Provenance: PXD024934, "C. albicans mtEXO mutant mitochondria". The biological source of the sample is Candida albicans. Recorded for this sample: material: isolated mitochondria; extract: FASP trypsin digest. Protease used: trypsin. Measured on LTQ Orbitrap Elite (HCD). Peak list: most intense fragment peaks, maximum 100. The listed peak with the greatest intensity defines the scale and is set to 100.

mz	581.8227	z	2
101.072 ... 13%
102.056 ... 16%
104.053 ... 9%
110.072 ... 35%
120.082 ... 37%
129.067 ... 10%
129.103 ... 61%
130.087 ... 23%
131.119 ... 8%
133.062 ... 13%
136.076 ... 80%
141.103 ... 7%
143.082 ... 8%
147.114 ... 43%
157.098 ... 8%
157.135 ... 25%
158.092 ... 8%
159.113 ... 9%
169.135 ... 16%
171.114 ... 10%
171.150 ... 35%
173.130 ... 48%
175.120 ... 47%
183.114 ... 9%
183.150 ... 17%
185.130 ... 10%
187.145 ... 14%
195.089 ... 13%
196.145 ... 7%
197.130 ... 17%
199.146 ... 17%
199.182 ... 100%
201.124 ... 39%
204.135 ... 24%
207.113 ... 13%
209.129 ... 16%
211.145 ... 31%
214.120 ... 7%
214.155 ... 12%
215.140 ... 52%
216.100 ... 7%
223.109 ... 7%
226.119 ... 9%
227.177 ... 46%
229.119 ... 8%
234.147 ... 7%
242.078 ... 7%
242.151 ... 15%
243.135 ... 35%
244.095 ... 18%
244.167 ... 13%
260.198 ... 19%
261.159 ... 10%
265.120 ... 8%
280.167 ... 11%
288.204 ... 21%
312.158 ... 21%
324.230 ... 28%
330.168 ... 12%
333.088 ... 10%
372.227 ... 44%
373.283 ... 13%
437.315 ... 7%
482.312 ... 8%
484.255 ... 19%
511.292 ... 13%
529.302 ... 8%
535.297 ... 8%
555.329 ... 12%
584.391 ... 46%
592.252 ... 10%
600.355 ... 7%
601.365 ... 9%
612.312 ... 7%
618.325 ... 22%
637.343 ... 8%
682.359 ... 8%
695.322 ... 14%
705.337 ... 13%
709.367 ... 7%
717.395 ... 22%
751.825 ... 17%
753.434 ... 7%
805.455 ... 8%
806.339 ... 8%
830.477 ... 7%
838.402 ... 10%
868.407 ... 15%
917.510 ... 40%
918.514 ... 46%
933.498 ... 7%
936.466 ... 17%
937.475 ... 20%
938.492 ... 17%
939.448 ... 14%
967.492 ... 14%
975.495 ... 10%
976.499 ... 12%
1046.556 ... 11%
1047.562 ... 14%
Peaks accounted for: 147.11: y1, 204.14: y2, 372.23: y4, 695.32: y6, 936.47: y8, 227.18: b2, 129.10: y1-18, 130.09: y1-17, 199.18: a2, 226.12: int PAG, 101.07: immonium Q, 136.08: immonium Y, 937.48: y8 isotope
Suggested sequence: LILQC(+57.02)YPAGK [0.99]
Mods: carbamidomethylation on C5 | Precursor error: +7.9 ppm | Explained intensity: 26% | Bond coverage: 5 of 9 | Source protein: Protein EFR3 (EFR3, Q5APG7) | Organism: Candida albicans | Precursor neutral mass: 1161.631 Da